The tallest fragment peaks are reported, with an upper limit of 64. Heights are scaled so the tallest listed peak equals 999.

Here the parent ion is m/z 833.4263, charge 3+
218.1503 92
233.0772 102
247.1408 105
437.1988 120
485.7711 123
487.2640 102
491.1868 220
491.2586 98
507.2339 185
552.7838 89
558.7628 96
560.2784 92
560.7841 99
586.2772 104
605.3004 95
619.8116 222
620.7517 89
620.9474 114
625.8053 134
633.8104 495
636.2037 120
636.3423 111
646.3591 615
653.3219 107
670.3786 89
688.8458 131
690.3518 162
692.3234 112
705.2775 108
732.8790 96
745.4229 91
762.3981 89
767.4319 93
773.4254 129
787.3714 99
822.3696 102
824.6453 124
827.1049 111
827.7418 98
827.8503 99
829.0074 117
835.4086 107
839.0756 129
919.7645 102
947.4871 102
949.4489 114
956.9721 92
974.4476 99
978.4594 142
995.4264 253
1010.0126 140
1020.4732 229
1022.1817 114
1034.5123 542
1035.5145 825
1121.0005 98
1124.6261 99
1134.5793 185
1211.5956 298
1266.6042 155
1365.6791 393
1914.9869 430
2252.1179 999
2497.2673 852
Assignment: FVAYYHVGSLEVVSDSVWVDVK
Conf.: probable
Close rivals: -
Elemental formula: C118H172N26O34 | Calculated mass: 2497.2529 Da | Error: +1.7 ppm | Measured neutral mass: 2497.257 Da | Stretches of unproven order: F1-V2, A3-E11, D15-S16, W18-K22
Annotation:
b2	247.1408
b10-18^2+	560.2784
b10-18^2+ M+1	560.7841
b11^2+	633.8104
y5	646.3591
b13^2+	732.8790
y6	745.4229
precursor-17^3+	827.7418
y8	947.4871
y9	1034.5123
b11	1266.6042
b12	1365.6791
y20	2252.1179

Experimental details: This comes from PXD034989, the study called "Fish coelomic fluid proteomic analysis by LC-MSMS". Digested with trypsin. Note that the instrument was timsTOF Pro.